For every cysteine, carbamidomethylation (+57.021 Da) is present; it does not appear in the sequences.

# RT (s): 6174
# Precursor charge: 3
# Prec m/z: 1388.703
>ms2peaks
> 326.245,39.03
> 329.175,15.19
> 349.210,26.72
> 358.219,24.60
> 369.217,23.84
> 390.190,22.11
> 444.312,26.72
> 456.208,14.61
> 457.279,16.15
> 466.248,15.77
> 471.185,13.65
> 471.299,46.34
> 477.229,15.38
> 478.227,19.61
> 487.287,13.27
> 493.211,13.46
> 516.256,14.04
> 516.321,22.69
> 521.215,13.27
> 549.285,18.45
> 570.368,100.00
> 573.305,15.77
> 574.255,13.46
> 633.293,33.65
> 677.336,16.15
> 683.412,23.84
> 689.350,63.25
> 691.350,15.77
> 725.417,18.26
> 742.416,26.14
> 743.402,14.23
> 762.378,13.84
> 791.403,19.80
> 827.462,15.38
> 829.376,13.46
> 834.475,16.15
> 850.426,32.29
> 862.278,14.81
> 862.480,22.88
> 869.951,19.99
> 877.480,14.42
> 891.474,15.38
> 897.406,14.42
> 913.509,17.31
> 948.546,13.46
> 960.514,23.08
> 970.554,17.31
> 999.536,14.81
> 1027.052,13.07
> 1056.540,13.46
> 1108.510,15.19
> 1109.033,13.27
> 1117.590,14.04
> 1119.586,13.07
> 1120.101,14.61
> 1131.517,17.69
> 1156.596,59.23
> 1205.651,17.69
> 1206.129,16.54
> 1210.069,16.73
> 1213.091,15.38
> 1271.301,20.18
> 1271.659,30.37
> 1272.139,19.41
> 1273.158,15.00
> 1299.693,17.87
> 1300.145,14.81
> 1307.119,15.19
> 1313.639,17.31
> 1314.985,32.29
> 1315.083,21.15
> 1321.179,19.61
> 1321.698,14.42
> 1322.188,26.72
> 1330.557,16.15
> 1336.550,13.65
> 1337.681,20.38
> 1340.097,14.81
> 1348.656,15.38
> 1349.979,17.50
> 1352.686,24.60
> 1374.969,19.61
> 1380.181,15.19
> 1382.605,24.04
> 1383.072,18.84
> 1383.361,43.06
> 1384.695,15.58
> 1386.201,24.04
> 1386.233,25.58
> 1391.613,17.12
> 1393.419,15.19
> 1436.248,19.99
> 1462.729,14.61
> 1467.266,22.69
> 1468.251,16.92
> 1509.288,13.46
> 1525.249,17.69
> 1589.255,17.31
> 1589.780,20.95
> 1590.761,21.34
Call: ILMIVGDFVEDYEVMVPYQALLMIGHQVDVVCPDKK (prob. 90%)
PTMs: only the fixed ones; Matched intensity: 13%; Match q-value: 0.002; Protein match: DJ-1/PfpI domain-containing protein (BJG266_LOCUS27997, A0A815B3R4); Location: 6-41
Fragment matches:
y4+: 487.287
y12++: 691.350
y15++: 869.951
b3+: 358.219
b4+: 471.299
b5+: 570.368
b7+: 742.416
b10+: 1117.590

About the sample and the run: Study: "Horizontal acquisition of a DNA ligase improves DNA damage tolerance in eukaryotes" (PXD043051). The sample was prepared from Adineta vaga. Recorded for this sample: material: whole animal soluble protein extract. Digestion enzyme: trypsin. MS/MS acquired on timsTOF Pro.